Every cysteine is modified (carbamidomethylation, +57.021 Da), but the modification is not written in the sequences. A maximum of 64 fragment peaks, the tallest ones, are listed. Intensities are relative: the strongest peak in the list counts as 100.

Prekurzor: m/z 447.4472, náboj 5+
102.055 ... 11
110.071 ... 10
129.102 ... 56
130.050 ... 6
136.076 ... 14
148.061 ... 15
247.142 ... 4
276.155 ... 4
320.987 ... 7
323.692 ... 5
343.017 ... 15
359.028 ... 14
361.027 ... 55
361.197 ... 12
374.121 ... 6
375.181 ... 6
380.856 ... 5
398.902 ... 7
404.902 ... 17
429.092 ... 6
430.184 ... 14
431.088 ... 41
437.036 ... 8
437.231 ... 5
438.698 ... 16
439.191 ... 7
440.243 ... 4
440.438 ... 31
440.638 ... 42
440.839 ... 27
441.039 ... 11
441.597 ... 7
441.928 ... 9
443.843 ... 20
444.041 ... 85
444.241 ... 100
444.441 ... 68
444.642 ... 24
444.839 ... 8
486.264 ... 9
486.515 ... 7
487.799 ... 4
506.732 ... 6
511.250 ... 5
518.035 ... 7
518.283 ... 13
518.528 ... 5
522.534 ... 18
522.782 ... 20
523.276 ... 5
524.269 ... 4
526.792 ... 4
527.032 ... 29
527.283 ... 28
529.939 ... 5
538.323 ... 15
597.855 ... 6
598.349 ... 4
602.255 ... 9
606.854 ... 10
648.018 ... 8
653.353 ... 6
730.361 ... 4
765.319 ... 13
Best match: KYSGREGDKHTLSKKELKE (near certain, 99%)
Molecular formula: C96H161N29O32; Calculated monoisotopic mass: 2232.1862 Da; Explained intensity: 45%; Organism: Homo sapiens; Measured neutral mass: 2232.200 Da; Order taken from the database: K1-Y2, S3-K9, L12-S13, E16-L17
Assigned peaks: 444.241 [prec-NH3^5 M+1], 444.041 [prec-NH3^5], 444.441 [prec-NH3^5 M+2], 444.642 [prec-NH3^5 M+3], 443.843 [prec-H2O^5], 404.902 [y10+++], 438.698 [b8-NH3++], 538.323 [y9++], 148.061 [y1], 136.076 [immonium Y], 518.283 [y4], 102.055 [immonium E], 606.854 [y10++], 110.071 [immonium H], 648.018 [y17+++], 597.855 [y10-H2O++], 653.353 [b17+++], 130.050 [y1-H2O], 511.250 [b9++], 323.692 [y5++], 529.939 [b14+++], 487.799 [y8++], 730.361 [b13++], 276.155 [y2]

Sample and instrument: The sample was sourced from Homo sapiens. Conditions of this sample: genotype: wild type. These are peptides measured without any protease digest. Spectra were acquired on Orbitrap Exploris 480.